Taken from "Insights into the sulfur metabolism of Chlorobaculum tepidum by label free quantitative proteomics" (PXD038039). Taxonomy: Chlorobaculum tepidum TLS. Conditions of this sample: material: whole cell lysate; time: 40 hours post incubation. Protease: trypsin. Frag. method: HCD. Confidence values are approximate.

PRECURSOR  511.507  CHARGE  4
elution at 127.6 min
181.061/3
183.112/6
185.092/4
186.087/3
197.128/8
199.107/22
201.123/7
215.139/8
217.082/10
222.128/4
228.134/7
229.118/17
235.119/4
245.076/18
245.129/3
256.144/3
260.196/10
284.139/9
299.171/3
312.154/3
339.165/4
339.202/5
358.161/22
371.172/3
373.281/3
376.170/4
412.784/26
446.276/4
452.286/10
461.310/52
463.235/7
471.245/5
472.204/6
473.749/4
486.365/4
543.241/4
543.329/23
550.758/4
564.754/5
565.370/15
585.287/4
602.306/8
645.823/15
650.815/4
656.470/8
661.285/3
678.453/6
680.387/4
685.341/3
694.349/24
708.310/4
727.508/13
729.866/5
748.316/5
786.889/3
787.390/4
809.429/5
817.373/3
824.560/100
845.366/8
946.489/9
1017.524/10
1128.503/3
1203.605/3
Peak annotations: 201.123 a_2 | 229.118 b_2 | 260.196 y_2 | 299.171 internal INA | 358.161 b_3 | 371.172 internal PSW | 446.276 y_3 | 463.235 y_11+++ | 471.245 b_4 | 472.204 internal DEIN | 473.749 y_7++ | 543.329 y_4 | 585.287 b_5 | 602.306 y_9++ | 645.823 y_10++ | 680.387 y_5 | 685.341 y_11-H2O++ | 694.349 y_11++ | 708.310 internal PSWAHE | 729.866 y_12++ | 786.889 y_13++ | 787.390 y_13++ 13C | 809.429 y_6 | 946.489 y_7 | 1017.524 y_8 | 1203.605 y_9
Rank 1: IDEINAPSWAHEHPWLK (confidence 0.99)
Modifications: none
Formula: C95H135N25O26
Theoretical neutral mass: 2042.0010 Da
Matched intensity: 34%
Bonds covered: 14 of 16
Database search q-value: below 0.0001
Source protein: histidine kinase (CT0531, Q8KF01)
Measured neutral mass: 2041.999 Da
Order not shown by the fragments: I1-D2, L16-K17
Looks chimeric with: TPPAAVLLLK (2+, m/z 511.83): 199.107 b_2 | 373.281 y_3 | 486.365 y_4 | 656.470 y_6 | 727.508 y_7 | 824.560 y_8